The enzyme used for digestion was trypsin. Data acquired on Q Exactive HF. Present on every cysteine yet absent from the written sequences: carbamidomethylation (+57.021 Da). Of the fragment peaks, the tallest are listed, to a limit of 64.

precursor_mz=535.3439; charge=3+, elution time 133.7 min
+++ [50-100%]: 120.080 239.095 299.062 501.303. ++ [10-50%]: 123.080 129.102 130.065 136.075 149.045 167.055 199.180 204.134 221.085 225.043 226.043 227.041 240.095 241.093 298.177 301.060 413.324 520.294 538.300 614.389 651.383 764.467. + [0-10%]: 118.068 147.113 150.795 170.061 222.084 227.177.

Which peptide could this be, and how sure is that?
TLHSVLLILLPSLGK (99%)

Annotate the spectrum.
129.102 y1-18
147.113 y1
204.134 y2
298.177 LPS internal
501.303 y5
520.294 b5-18
538.300 b5
614.389 y6
651.383 b6
764.467 b7

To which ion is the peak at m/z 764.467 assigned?
mz=764.467; ion=b7; description=the first 7 residues (TLHSVLL), charge 1+

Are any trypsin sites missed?
Missed sites: 0.

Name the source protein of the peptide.
Lipoxygenase (LOC100797626, I1LQG7), residues 327 to 341.